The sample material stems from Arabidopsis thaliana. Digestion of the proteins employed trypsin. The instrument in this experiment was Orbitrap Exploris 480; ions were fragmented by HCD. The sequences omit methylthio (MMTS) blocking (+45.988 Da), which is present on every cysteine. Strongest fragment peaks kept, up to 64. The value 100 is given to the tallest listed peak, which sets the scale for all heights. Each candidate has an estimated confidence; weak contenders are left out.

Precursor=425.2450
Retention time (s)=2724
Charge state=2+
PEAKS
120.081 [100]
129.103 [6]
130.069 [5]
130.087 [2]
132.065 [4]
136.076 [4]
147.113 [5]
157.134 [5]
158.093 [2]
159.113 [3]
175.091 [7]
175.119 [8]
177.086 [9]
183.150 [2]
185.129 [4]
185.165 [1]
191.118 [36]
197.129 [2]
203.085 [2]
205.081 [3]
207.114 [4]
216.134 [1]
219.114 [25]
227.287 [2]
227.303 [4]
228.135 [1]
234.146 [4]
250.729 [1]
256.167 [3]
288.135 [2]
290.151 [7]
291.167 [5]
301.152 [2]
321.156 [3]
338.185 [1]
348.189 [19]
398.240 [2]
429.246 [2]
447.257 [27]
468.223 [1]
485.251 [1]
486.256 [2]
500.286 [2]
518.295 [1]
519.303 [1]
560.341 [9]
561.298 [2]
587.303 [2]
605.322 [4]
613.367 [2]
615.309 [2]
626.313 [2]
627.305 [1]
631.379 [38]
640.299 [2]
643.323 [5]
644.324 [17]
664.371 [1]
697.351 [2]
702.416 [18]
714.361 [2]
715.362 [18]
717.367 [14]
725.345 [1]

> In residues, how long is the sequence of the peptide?
Its length is 9 residues.

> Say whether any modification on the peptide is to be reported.
No reportable modification.

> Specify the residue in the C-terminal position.
K, that is, lysine.

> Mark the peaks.
y1 +K: 147.113
y2 +S: 234.146
y3 +G: 291.167
y4 +G: 348.189
y5 +V: 447.257
y6 +I: 560.341
y7 +A: 631.379
y8 +A: 702.416
b2 +FA: 219.114
b3 +A: 290.151
y1-H2O: 129.103
y1-NH3: 130.087
y2-H2O: 216.134
y5-H2O: 429.246
y7-H2O: 613.367
a2: 191.118
int AI-CO: 157.134
int AI: 185.129
int AAI: 256.167
int VGGS: 301.152
immonium F: 120.081

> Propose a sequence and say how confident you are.
FAAIVGGSK, 99%